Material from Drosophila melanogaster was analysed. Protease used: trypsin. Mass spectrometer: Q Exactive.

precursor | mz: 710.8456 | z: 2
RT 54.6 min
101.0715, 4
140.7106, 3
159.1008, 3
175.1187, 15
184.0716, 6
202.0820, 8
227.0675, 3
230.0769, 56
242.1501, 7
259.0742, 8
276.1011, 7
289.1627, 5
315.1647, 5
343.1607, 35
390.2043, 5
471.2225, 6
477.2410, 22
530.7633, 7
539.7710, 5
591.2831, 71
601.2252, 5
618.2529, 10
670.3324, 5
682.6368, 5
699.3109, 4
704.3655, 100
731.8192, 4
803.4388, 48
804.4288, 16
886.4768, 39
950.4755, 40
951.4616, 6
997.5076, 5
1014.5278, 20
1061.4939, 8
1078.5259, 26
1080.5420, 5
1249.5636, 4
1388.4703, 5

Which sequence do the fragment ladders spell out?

In neutral form, the 2+ precursor at m/z 710.8456 has a mass of 1419.677 Da.

y fragments, read from the C-terminus, starting with one water and one proton (19.018):
y1 175.1187: +156.1009 = R
y2 289.1627: +114.0440 = N
y3 390.2043: +101.0416 = T
y4 477.2410: +87.0367 = S
y5 591.2831: +114.0421 = N
y6 704.3655: +113.0824 = L/I
y7 803.4388: +99.0733 = V
y8 950.4755: +147.0367 = M(+15.99)
y9 1078.5259: +128.0504 = Q
Mass difference, last y ion to MH+: 342.16 = a stretch of undetermined residues

Stepping through the b ions from the N-terminus, beginning from a proton (1.007):
b2 230.0769: +229.0696 = possibly D + N
b3 343.1607: +113.0838 = L/I
b4 471.2225: +128.0618 = Q
b5 618.2529: +147.0304 = M(+15.99)

Result: (229.0696 Da)LQM[Oxidation]VLNSTNR, incomplete where a mass is shown. I and L are not distinguished.

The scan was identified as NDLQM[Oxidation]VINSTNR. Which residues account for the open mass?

ND weighs 229.070, for the gap of 229.0696.
The whole peptide comes to 1419.678 Da, against 1419.677 measured.

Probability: 99%
Ions assigned: 101.0715: imm. Q; 175.1187: y1; 202.0820: a2; 230.0769: b2; 242.1501: LQ internal; 276.1011: QM[Oxidation] internal; 289.1627: y2; 315.1647: a3; 343.1607: b3; 390.2043: y3; 471.2225: b4; 477.2410: y4; 530.7633: y9-H2O 2+; 539.7710: y9 2+; 591.2831: y5; 601.2252: b5-NH3; 618.2529: b5; 699.3109: b6-H2O; 704.3655: y6; 803.4388: y7; 886.4768: y8-CH4SO; 950.4755: y8; 1014.5278: y9-CH4SO; 1061.4939: y9-NH3; 1078.5259: y9